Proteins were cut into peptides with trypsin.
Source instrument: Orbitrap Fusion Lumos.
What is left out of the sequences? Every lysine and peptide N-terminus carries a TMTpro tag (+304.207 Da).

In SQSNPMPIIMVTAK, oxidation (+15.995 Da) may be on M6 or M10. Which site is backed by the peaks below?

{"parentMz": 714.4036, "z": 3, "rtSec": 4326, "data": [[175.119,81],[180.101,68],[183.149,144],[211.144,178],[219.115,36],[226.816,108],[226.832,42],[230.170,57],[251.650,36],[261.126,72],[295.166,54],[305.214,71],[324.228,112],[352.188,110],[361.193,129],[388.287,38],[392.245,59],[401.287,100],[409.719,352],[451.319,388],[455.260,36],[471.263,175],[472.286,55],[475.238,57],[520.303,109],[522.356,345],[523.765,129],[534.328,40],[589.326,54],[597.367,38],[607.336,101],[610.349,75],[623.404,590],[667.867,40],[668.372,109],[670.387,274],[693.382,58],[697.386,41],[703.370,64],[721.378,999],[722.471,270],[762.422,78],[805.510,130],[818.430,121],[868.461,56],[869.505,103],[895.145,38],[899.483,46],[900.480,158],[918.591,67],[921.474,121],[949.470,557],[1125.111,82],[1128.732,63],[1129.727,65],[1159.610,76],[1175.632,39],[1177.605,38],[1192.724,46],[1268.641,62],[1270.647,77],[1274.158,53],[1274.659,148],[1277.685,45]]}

y5 at 869.505, b6 at 949.470 and b8 at 1159.610: consistent with M10, not with M6. Localized to M10: SQSNPMPIIM[+15.9949]VTAK.

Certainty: near certain, 99%
Ions assigned: {"183.149": "internal PI-28", "211.144": "internal PI", "261.126": "internal IM[+15.9949]", "305.214": "tag ion", "324.228": "internal PII", "392.245": "b1", "451.319": "y1", "471.263": "internal PIIM[+15.9949]", "520.303": "b2", "522.356": "y2", "589.326": "b3-18", "607.336": "b3", "623.404": "y3", "693.382": "a4", "703.370": "b4-18", "721.378": "b4", "722.471": "y4", "805.510": "y5-64", "818.430": "b5", "869.505": "y5", "918.591": "y6-64", "921.474": "a6", "949.470": "b6", "1128.732": "y8-64", "1129.727": "y8-64+i", "1159.610": "b8", "1192.724": "y8"}